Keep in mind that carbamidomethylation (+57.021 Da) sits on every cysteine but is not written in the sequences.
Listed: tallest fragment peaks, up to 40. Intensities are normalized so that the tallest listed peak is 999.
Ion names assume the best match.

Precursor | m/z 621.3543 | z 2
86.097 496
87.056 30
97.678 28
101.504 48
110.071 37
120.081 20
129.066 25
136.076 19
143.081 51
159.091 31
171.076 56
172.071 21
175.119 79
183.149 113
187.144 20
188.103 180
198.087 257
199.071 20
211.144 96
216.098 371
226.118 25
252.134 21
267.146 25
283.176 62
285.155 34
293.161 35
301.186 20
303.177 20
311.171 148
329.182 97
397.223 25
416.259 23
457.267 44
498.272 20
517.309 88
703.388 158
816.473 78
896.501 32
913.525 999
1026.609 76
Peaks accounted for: 175.119 is y1; 303.177 is y2; 416.259 is y3; 517.309 is y4; 703.388 is y5; 816.473 is y6; 913.525 is y7; 457.267 is y7++; 1026.609 is y8; 216.098 is b2; 329.182 is b3; 896.501 is y7-NH3; 198.087 is b2-H2O; 199.071 is b2-NH3; 311.171 is b3-H2O; 87.056 is a1; 188.103 is a2; 301.186 is a3; 183.149 is internal-LP-CO; 211.144 is internal-LP; 397.223 is internal-PLW; 498.272 is internal-PLWT; 86.097 is immonium L/I; 159.091 is immonium W
Candidate: NTLPLWTLQR - 99%
Calculated monoisotopic mass: 1240.6928 Da; Bond coverage: 8 of 9; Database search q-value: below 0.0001; Protein: RESC1/2 CYTH-like domain-containing protein (LtaPh_3329700, A0A640KR83); Position in protein: 303-312; Protein's organism: Leishmania tarentolae; Measured neutral mass: 1240.694 Da; Residues whose order the peaks leave open: N1-T2

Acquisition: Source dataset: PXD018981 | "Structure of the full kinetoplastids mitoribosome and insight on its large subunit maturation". Species in the dataset: Leishmania tarentolae and Trypanosoma cruzi cruzi. Cleaved with trypsin. Spectra were recorded on Q Exactive using HCD fragmentation.